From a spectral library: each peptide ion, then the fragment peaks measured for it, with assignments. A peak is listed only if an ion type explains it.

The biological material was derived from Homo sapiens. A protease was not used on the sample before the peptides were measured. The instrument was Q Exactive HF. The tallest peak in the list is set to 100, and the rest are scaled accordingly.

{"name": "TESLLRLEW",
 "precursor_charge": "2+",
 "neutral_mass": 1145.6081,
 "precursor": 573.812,
 "peakList": [
  {"MZ": 916.527, "relInt": 100.0, "ann": "y7"},
  {"MZ": 203.103, "relInt": 36.9, "ann": "a2"},
  {"MZ": 231.098, "relInt": 29.9, "ann": "b2"},
  {"MZ": 716.410, "relInt": 17.0, "ann": "y5"},
  {"MZ": 205.097, "relInt": 9.1, "ann": "y1"},
  {"MZ": 829.492, "relInt": 7.8, "ann": "y6"},
  {"MZ": 603.327, "relInt": 4.4, "ann": "y4"},
  {"MZ": 270.193, "relInt": 4.3, "ann": "internal LR"},
  {"MZ": 318.131, "relInt": 4.2, "ann": "b3"},
  {"MZ": 942.529, "relInt": 3.8, "ann": "b8"},
  {"MZ": 300.120, "relInt": 2.4, "ann": "b3-H2O"},
  {"MZ": 84.045, "relInt": 2.3, "ann": "E-H2O immonium"}
]}
Estimated confidence: 99%